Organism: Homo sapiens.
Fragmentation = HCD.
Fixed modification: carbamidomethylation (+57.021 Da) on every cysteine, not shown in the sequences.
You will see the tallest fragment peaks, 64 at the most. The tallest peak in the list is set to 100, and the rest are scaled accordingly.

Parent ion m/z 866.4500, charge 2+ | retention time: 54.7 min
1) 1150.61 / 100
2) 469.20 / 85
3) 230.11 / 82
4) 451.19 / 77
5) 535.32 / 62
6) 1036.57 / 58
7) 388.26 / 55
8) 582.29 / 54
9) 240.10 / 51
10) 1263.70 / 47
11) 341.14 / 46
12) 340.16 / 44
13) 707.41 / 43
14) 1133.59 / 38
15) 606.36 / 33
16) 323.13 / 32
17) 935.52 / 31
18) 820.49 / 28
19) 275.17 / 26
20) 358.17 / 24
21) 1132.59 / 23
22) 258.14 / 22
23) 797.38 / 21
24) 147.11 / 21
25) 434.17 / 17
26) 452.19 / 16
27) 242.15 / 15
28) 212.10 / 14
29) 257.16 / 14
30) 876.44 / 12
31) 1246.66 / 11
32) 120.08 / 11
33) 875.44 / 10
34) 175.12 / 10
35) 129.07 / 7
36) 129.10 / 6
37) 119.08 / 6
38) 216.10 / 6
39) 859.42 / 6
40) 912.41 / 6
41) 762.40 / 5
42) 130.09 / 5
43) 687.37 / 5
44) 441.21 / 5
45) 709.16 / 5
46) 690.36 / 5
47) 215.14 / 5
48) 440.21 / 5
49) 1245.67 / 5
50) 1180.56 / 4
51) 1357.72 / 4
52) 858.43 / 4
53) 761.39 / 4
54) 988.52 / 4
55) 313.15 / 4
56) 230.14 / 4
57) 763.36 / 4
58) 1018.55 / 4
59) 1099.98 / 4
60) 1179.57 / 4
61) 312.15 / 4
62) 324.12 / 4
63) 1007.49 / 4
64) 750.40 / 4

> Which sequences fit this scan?
#1 (-17.03)-QQTQLNTDLTAFLQK: firm, 99%

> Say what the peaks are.
* 120.08 = immonium F
* 129.10 = y1-18
* 130.09 = y1-17
* 147.11 = y1
* 212.10 = a2
* 215.14 = internal LT
* 216.10 = internal NT
* 230.11 = internal QT
* 240.10 = b2
* 242.15 = internal QL
* 257.16 = y2-18
* 258.14 = y2-17
* 275.17 = y2
* 313.15 = a3
* 323.13 = b3-18
* 324.12 = b3-17
* 340.16 = internal QTQ-18
* 341.14 = b3
* 358.17 = internal QTQ
* 388.26 = y3
* 441.21 = a4
* 451.19 = b4-18
* 469.20 = b4
* 535.32 = y4
* 582.29 = b5
* 606.36 = y5
* 687.37 = y12-18^2
* 707.41 = y6
* 797.38 = b7
* 820.49 = y7
* 912.41 = b8
* 935.52 = y8
* 1007.49 = b9-18
* 1018.55 = y9-18
* 1036.57 = y9
* 1132.59 = y10-18
* 1133.59 = y10-17
* 1150.61 = y10
* 1179.57 = b11-18
* 1180.56 = b11-17
* 1246.66 = y11-17
* 1263.70 = y11

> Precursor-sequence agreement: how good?
The computed m/z is 866.4492; the error is therefore +0.9 ppm.

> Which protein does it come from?
RWD domain-containing protein 2B (RWDD2B, P57060), residues 129 to 143.

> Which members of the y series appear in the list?
y1, y2, y3, y4, y5, y6, y7, y8, y9, y10 and y11.

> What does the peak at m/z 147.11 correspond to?
The peak at m/z 147.11 is the ion y1, which here means the last residue (K), charge 1+.